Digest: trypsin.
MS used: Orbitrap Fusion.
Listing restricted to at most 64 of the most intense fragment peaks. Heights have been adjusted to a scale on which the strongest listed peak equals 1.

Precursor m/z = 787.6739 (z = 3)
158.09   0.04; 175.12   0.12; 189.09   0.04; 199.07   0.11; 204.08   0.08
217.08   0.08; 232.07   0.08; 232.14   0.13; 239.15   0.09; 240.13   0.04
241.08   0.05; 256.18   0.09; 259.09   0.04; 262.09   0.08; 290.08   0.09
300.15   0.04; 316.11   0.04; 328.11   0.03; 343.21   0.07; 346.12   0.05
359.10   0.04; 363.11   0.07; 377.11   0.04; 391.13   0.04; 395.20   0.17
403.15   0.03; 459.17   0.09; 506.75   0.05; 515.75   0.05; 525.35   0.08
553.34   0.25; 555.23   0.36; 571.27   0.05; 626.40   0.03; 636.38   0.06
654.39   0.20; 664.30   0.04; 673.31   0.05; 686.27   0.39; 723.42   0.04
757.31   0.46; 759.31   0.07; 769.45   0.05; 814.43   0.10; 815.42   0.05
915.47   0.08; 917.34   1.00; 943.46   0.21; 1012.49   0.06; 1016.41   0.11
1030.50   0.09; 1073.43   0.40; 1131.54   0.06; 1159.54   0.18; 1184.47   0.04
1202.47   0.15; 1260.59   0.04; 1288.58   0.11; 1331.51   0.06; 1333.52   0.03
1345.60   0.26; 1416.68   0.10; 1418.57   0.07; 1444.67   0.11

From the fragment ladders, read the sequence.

The uncharged mass of the precursor at m/z 787.6739 (3+) is 2360.000 Da.

y series from the C-terminal end, starting value H2O + H+ (19.018):
y1 175.12: +156.10 = R
y2 232.14: +57.02 = G
y3 395.20: +163.06 = Y
y4 555.23: +160.03 = C(+57.02)
y5 686.27: +131.04 = M
y6 757.31: +71.04 = A
y7 917.34: +160.03 = C(+57.02)
y8 1016.41: +99.07 = V
y9 1073.43: +57.02 = G
y10 1202.47: +129.04 = E
y11 1331.51: +129.04 = E
Taking the last y ion from MH+ leaves 1029.50 = an open gap

Take a proton (1.007) as the start and read the b series from the N-terminus:
b2 256.18: +255.17 = a gap consistent with R + V
b3 343.21: +87.03 = S
b5 553.34: +210.13 = a gap consistent with L/I + P
b6 654.39: +101.05 = T
b7 814.43: +160.04 = C(+57.02)
b8 943.46: +129.03 = E
b9 1030.50: +87.04 = S
b10 1159.54: +129.04 = E
b11 1288.58: +129.04 = E
b12 1345.60: +57.02 = G
b13 1444.67: +99.07 = V

Together the steps give [255.17 Da]S[210.13 Da]TC(+57.02)ESEEGVC(+57.02)AMC(+57.02)YGR, with each open stretch written as its mass.

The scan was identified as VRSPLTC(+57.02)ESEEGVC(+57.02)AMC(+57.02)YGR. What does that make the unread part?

255.17: VR, 255.170 by calculation
210.13: PL, 210.137 by calculation
Total: 2360.002 Da calculated, 2360.000 Da from the precursor.

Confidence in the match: 99%
Fragment assignments:
mz,ion
158.09,y1-17
175.12,y1
189.09,internal ES-28
199.07,internal ES-18
204.08,internal C(+57.02)A-28
217.08,internal ES
232.07,internal C(+57.02)A
232.14,y2
239.15,b2-17
241.08,internal EE-18
256.18,b2
259.09,internal EE
262.09,internal TC(+57.02)
290.08,internal C(+57.02)E
316.11,internal EEG
328.11,internal ESE-18
343.21,b3
346.12,internal ESE
359.10,internal C(+57.02)ES-18
363.11,internal C(+57.02)AM
377.11,internal C(+57.02)ES
391.13,internal TC(+57.02)E
395.20,y3
403.15,internal SEEG
459.17,y7^2
506.75,b9-18^2
515.75,b9^2
525.35,a5
553.34,b5
555.23,y4
571.27,b10-18^2
626.40,a6
636.38,b6-18
654.39,b6
664.30,b12-18^2
673.31,b12^2
686.27,y5
757.31,y6
814.43,b7
915.47,a8
917.34,y7
943.46,b8
1012.49,b9-18
1016.41,y8
1030.50,b9
1073.43,y9
1159.54,b10
1202.47,y10
1260.59,a11
1288.58,b11
1331.51,y11
1345.60,b12
1416.68,a13
1444.67,b13